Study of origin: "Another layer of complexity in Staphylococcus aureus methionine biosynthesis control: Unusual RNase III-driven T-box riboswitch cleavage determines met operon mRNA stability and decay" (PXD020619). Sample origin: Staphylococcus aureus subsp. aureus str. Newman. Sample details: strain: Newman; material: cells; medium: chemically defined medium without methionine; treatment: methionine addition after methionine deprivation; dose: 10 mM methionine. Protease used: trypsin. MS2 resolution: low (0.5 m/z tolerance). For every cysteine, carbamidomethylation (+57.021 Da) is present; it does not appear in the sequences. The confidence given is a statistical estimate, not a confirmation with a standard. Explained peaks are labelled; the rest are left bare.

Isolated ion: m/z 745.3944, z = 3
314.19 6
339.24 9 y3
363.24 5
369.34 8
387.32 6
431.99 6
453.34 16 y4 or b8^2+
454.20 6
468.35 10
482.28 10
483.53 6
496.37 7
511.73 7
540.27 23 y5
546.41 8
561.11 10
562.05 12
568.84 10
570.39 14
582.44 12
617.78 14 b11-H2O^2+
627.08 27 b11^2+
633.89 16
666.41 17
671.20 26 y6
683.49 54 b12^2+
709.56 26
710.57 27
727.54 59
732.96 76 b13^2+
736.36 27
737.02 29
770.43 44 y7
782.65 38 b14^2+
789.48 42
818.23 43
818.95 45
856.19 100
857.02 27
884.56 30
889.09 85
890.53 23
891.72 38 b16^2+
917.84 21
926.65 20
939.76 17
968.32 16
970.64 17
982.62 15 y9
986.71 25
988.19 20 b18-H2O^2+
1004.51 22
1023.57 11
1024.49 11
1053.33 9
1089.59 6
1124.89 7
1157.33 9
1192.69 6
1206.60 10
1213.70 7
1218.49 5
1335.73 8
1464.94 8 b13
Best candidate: SINIDPEK(+8.01)FAELVVMSNPSK(+8.01) (likely)
Precursor neutral mass: 2233.161 Da